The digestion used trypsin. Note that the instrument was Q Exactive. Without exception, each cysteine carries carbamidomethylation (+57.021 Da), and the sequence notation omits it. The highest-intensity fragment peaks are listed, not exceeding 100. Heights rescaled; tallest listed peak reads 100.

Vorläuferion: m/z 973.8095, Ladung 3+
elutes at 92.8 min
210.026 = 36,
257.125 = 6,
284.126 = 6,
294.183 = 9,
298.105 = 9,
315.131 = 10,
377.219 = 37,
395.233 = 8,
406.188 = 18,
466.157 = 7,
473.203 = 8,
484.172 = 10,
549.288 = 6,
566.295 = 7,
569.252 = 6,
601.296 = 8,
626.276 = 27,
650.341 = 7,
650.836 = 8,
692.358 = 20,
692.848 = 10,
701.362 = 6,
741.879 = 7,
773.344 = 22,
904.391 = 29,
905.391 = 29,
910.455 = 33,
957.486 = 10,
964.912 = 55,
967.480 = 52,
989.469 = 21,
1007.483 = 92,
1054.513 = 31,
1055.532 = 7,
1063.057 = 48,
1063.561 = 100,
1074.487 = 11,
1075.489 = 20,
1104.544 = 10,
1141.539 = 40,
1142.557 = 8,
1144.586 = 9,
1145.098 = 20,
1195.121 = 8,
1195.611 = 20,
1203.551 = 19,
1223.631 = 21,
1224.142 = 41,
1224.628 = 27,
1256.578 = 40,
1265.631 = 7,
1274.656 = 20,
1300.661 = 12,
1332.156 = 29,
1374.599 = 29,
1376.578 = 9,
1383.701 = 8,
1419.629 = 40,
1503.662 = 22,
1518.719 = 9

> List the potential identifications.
{"EISVHPSAGEPPVTVYDSSGPYTDTSVK": "probable, 90%"}

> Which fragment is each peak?
b10 (1007.483); y9 (967.480); y11 (1141.539); y12 (1256.578); y13 (1419.629); y8 (910.455); y10 (1054.513); b10-H2O (989.469); b14-H2O++ (692.358); b13 (1300.661); b11 (1104.544); internal PPV (294.183); y14 (1518.719); b13++ (650.836); internal PPVT (395.233); b14-H2O (1383.701); b12++ (601.296); y6 (650.341); b15-H2O++ (741.879); b5 (566.295); b14++ (701.362); internal GEP (284.126); y5 (549.288)